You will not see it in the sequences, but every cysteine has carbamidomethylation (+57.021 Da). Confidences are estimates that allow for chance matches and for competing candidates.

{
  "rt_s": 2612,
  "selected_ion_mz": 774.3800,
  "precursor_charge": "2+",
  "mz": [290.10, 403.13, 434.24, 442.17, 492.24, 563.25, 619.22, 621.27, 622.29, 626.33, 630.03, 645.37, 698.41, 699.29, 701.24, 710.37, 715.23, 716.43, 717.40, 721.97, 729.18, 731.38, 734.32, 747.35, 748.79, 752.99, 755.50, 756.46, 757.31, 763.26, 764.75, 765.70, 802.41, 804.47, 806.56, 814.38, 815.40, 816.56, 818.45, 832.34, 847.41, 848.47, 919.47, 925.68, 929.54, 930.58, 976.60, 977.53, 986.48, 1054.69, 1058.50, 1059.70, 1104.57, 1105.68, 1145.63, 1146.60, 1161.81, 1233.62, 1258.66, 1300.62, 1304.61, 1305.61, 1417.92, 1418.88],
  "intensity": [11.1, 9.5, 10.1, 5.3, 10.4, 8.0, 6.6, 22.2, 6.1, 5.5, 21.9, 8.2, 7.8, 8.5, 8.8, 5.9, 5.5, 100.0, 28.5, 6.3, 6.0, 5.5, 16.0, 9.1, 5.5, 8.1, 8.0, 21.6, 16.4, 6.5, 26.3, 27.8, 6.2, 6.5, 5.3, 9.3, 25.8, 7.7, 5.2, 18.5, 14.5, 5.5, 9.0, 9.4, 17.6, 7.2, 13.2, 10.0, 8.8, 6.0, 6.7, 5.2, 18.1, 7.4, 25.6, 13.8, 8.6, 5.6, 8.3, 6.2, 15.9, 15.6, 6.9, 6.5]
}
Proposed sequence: CEISENVPGKWTK, 99%
Modifications: only the fixed ones
Molecular formula: C67H106N18O22S
Calculated mass: 1546.7450 Da
Explained intensity: 49%
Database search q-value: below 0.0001
From protein: Myosin-binding protein C, slow-type (Mybpc1, A0A571BEN1)
Protein's organism: Mus musculus
Assigned peaks: y3 434.24 | y6 716.43 | y7 815.40 | y8 929.54 | y9 1058.50 | y10 1145.63 | y11 1258.66 | y11^2 630.03 | b2 290.10 | b3 403.13 | b5 619.22 | b7 832.34 | b9 986.48 | b11 1300.62 | y6-H2O 698.41 | b6-H2O 715.23 | b7-H2O 814.38 | precursor-H2O^2 765.70 | y6 isotope 717.40 | y7 isotope 816.56 | y8 isotope 930.58 | y10 isotope 1146.60

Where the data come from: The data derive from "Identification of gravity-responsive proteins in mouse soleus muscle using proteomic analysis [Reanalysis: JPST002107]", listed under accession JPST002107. Material from Mus musculus was analysed. Sample details: strain: C57BL/6J; material: soleus muscle; treatment: hypergravity. Enzyme: trypsin. What were the spectra measured on? LTQ Orbitrap Elite. MS2 resolution: low (0.5 m/z tolerance).